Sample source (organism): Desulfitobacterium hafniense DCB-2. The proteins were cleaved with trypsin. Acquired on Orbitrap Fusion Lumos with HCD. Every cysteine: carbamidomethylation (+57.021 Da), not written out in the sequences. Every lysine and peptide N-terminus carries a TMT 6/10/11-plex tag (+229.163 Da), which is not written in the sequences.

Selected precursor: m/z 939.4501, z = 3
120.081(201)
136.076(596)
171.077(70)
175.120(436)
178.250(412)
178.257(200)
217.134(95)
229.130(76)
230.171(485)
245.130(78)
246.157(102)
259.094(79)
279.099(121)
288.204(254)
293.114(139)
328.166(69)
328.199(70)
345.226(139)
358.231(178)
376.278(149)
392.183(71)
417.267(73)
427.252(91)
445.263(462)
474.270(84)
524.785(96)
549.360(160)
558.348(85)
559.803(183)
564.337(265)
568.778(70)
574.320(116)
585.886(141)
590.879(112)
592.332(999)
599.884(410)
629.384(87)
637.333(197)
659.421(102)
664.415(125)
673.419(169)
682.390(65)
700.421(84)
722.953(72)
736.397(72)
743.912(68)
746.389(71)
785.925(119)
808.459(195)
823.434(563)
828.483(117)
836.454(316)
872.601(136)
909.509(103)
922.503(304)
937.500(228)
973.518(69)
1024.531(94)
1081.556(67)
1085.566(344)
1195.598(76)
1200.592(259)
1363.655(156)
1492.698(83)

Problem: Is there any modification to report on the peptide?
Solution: No, none to report.

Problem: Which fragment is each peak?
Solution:
175.120	y1
246.157	y2
345.226	y3
474.270	y4
637.333	y5
736.397	y6
823.434	y7
922.503	y8
1085.566	y9
1200.592	y10
1363.655	y11
1492.698	y12
358.231	b1
445.263	b2
592.332	b3
836.454	b5
937.500	b6
1024.531	b7
1081.556	b8
1195.598	b9
229.130	y2-NH3
328.199	y3-NH3
427.252	b2-H2O
574.320	b3-H2O
417.267	a2
564.337	a3
808.459	a5
909.509	a6
217.134	int FP-CO
245.130	int FP
259.094	int EE
279.099	int YD
293.114	int EY
392.183	int VYE
120.081	Imm-F
136.076	Imm-Y
230.171	intact tag

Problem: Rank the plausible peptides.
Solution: QSFPFTSGNEEYDYVSVYEVAR (confident)

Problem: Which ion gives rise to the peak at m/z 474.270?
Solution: That peak, m/z 474.270, is y4: the last 4 residues (EVAR), charge 1+.